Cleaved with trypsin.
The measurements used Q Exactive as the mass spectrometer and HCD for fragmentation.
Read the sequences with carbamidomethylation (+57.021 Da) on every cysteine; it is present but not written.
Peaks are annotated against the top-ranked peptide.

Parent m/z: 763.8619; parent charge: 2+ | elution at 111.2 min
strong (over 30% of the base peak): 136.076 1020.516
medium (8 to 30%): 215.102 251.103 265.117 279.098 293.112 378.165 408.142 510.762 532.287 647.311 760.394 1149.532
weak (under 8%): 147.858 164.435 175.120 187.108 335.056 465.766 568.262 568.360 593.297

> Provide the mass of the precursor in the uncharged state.
In daltons, 1525.709, from (m/z − 1.00728) × 2.

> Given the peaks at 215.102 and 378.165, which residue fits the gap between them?
The distance between the peaks is 163.063, which fits the residue mass of tyrosine (Y), 163.063.

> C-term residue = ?
R, arginine.

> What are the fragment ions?
y1 +R at 175.12 | y4 +QQT at 532.29 | y5 +D at 647.31 | y6 +I at 760.39 | y8 +PY at 1020.52 | y8++ at 510.76 | y9 +E at 1149.53 | b2 +VD at 215.10 | b3 +Y at 378.17 | a2 at 187.11 | int DY-CO at 251.10 | int YE-CO at 265.12 | int DY at 279.10 | int YE at 293.11 | int DYE at 408.14 | imm. Y at 136.08

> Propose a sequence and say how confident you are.
VDYEPYIDQQTR, 0.99

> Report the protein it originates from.
Light-independent protochlorophyllide reductase subunit B (chlB, Q6YXN5), residues 272 to 283.

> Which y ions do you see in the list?
y1, y4, y5, y6, y8 and y9.